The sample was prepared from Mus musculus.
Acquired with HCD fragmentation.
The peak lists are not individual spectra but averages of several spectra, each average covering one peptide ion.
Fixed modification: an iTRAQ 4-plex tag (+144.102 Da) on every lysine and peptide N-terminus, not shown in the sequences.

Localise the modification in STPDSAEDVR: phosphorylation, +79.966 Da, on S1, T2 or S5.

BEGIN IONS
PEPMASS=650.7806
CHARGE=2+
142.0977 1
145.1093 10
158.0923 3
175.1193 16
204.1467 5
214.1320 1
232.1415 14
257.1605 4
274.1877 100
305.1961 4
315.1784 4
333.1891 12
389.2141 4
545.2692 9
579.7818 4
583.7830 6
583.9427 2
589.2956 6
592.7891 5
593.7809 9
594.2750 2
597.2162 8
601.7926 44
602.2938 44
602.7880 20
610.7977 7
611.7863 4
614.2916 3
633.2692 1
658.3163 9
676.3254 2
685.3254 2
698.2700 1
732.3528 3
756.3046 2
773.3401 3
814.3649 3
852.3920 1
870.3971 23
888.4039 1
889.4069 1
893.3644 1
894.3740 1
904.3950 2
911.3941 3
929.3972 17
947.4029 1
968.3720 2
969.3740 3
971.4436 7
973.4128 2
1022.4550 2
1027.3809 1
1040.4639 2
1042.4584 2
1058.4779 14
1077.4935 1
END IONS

Ion evidence (b2 at 333.1891, b4 at 545.2692 and y8 at 968.3720) fits S5, not T2. A fit to b1 at 232.1415, b2 at 333.1891 and b4 at 545.2692 is obtained with S5 and not with S1. The modification is on S5: STPDS(+79.97)AEDVR.

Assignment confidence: 99%
Peak identities: 145.1093: whole tag, 158.0923: y1-NH3, 175.1193: y1, 204.1467: a1, 232.1415: b1, 257.1605: y2-NH3, 274.1877: y2, 305.1961: a2, 315.1784: b2-H2O, 333.1891: b2, 389.2141: y3, 545.2692: b4, 589.2956: y5, 601.7926: precursor-H3PO4(2+), 602.2938: precursor-H3PO4(2+) isotope, 602.7880: precursor-H3PO4(2+) 2nd isotope, 614.2916: b5-H3PO4, 658.3163: y6-H3PO4, 685.3254: b6-H3PO4, 773.3401: y7-H3PO4, 814.3649: b7-H3PO4, 870.3971: y8-H3PO4, 929.3972: b8-H3PO4, 968.3720: y8, 971.4436: y9-H3PO4, 1027.3809: b8